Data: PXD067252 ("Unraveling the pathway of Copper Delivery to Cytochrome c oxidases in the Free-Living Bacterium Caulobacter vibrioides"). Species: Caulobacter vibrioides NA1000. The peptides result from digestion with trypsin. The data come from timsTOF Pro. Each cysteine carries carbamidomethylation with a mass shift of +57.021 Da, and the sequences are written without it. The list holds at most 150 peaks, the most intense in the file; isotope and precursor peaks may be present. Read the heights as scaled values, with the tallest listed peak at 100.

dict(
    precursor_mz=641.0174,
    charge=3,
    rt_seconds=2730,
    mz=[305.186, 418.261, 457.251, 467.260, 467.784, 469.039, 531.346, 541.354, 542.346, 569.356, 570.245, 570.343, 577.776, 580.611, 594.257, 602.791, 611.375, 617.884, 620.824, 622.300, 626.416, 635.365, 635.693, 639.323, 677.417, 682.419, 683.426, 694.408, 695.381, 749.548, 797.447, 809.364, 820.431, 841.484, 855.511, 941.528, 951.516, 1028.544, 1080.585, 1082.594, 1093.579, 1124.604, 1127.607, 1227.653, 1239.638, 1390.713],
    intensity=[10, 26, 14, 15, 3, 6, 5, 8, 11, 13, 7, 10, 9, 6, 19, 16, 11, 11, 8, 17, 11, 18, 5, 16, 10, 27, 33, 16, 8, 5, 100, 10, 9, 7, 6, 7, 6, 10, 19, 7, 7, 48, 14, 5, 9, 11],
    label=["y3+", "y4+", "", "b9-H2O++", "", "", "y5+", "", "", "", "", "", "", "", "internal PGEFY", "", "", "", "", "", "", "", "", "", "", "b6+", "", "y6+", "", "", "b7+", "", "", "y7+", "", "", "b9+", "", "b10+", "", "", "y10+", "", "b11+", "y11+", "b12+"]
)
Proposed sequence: RGELLLDPGEFYILASK, 0.99
Formula: C89H141N21O26
Calculated mass: 1920.0357 Da
Error: -2.8 ppm
Cleavages seen: 8 of 16
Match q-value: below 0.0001